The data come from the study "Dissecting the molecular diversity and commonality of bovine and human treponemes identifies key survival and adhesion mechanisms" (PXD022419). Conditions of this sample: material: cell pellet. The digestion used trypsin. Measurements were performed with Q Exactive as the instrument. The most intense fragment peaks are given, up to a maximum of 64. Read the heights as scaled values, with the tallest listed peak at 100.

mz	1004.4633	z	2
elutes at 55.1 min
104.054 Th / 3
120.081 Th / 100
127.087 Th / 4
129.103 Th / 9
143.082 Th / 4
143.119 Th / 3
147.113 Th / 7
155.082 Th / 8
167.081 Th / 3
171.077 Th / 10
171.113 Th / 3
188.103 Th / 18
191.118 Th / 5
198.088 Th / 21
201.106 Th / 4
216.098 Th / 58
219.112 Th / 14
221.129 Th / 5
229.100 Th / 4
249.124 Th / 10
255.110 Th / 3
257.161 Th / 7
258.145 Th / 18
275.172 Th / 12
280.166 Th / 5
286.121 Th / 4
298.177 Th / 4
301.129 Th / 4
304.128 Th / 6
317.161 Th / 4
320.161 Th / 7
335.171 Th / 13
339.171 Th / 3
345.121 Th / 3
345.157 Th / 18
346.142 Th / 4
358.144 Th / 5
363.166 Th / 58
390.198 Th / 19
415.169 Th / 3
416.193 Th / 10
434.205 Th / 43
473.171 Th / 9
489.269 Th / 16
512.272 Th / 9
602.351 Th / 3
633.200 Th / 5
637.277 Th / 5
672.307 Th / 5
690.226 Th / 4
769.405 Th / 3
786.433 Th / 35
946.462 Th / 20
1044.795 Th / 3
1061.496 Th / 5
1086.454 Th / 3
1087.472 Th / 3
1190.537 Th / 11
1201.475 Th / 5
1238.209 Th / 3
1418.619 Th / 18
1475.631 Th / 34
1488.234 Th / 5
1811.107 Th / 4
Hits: {"NTFAVGPMEDC[Carbamidomethyl]PSLVDQK": "99%"}
Modified residues: carbamidomethylation on C11
Monoisotopic mass: 2006.9078 Da
Backbone bonds with an ion: 13 of 17
Protein match: Aspartate--tRNA ligase (aspS, A0A0B7GXJ0)
Neutral mass: 2006.912 Da
Order not shown by the fragments: N1-T2, V5-G6, P7-M8, P12-S13
Matched peaks: 104.054 M immonium; 120.081 F immonium; 127.087 internal-GP-CO; 129.103 y1-H2O; 143.119 internal-AV-CO; 147.113 y1; 155.082 internal-GP; 171.113 internal-AV; 188.103 a2; 191.118 internal-FA-CO; 198.088 b2-H2O; 201.106 internal-PM-CO; 216.098 b2; 219.112 internal-FA; 221.129 internal-TF-CO; 229.100 internal-PM; 249.124 internal-TF; 257.161 y2-H2O; 258.145 y2-NH3; 275.172 y2; 280.166 internal-PSL-H2O; 286.121 internal-GPM; 298.177 internal-PSL; 320.161 internal-TFA; 335.171 a3; 345.121 internal-C[Carbamidomethyl]PS; 345.157 b3-H2O; 346.142 b3-NH3; 358.144 internal-PME; 363.166 b3; 390.198 y3; 416.193 b4-H2O; 434.205 b4; 473.171 internal-PMED; 489.269 y4; 512.272 internal-PSLVD; 602.351 y5; 633.200 internal-PMEDC[Carbamidomethyl]; 769.405 y7-NH3; 786.433 y7; 946.462 y8; 1061.496 y9; 1190.537 y10; 1418.619 y12